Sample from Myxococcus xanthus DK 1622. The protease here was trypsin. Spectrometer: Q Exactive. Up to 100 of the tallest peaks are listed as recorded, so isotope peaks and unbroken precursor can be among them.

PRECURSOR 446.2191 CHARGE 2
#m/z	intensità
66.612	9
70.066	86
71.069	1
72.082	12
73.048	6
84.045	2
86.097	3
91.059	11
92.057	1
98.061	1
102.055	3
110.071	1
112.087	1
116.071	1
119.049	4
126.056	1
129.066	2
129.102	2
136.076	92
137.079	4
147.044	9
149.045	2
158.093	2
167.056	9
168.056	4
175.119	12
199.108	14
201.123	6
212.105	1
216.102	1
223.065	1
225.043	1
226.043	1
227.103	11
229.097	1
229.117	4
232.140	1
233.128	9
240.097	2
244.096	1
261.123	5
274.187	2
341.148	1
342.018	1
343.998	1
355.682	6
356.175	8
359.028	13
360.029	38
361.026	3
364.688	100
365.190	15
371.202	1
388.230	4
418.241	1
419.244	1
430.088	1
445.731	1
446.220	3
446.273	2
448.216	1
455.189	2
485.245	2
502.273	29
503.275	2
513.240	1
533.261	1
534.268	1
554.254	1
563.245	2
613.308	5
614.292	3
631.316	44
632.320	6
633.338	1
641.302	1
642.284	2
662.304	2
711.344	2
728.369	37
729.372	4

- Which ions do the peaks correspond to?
  175.12 y1, 274.19 y2, 388.23 y3, 502.27 y4, 631.32 y5, 728.37 y6, 364.69 y6(2+), 261.12 b2, 158.09 y1-17, 371.20 y3-17, 485.25 y4-17, 613.31 y5-18, 614.29 y5-17, 711.34 y6-17, 355.68 y6-18(2+), 356.18 y6-17(2+), 233.13 a2, 446.22 precursor(2+), 199.11 PE-28 internal, 227.10 PE internal, 341.15 PEN internal, 455.19 PENN internal, 554.25 PENNV internal, 70.07 imm P, 72.08 imm V, 84.05 imm E-18, 102.06 imm E, 112.09 imm R-17, 136.08 imm Y, 71.07 imm P iso1, 137.08 imm Y iso1, 365.19 y6(2+) iso1, 503.28 y4 iso1, 632.32 y5 iso1, 729.37 y6 iso1

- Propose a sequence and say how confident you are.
  YPENNVR
Confidence: almost certain, 99%
Also possible: nothing close